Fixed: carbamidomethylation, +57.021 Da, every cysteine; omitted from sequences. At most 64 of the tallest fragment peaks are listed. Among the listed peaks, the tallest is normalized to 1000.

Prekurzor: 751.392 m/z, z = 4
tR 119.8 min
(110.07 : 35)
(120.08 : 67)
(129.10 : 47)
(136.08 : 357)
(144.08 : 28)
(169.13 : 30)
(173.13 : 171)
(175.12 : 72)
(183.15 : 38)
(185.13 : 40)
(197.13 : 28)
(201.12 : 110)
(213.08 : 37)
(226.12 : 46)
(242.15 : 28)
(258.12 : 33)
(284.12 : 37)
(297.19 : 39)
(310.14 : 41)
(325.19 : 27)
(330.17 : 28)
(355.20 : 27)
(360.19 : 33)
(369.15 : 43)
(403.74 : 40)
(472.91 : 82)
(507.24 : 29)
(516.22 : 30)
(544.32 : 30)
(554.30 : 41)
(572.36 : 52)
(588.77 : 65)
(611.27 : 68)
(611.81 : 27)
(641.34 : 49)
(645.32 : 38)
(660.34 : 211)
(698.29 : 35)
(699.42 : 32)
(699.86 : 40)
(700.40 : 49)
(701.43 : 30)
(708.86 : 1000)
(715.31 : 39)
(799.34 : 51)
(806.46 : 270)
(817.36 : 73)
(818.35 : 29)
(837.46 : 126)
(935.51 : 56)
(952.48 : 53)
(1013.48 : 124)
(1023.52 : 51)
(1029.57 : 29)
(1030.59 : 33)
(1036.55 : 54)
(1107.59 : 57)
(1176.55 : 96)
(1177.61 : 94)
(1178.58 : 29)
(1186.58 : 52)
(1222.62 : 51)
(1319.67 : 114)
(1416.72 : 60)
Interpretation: TVEEGAETPVYLALLPPDATEPHGQLVR [99%]
PTMs: none; Monoisotopic mass: 3001.5397 Da; Intensity explained: 73%; Backbone bonds with an ion: 14 of 27; Taxon: Mus musculus
Annotated peaks: {"708.86": "y13^2", "136.08": "Imm-Y", "806.46": "y7", "660.34": "y12^2", "173.13": "a2", "1013.48": "b10", "1319.67": "y12", "201.12": "b2", "1176.55": "b11", "472.91": "y13^3", "817.36": "b8", "175.12": "y1", "611.27": "int. PPDATE", "1416.72": "y13", "1107.59": "y10", "935.51": "y8", "1036.55": "y9", "1222.62": "y11", "799.34": "b8-18", "310.14": "int. PPD", "554.30": "y10^2", "185.13": "int. LA", "699.86": "y13-18^2", "403.74": "y7^2", "213.08": "int. PD", "284.12": "int. PDA", "110.07": "Imm-H", "360.19": "int. PVY", "544.32": "int. PVYLA", "169.13": "int. PV-28", "197.13": "int. PV", "330.17": "b3", "242.15": "int. QL", "611.81": "y11^2", "355.20": "y6^2"}

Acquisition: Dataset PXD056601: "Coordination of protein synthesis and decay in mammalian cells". The sample comes from Mus musculus. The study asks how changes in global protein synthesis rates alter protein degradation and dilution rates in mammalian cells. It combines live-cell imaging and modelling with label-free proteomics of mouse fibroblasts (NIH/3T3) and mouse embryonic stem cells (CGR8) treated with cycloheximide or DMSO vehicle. The enzyme used for digestion was trypsin. Instrument: Orbitrap Exploris 480; fragmentation: HCD.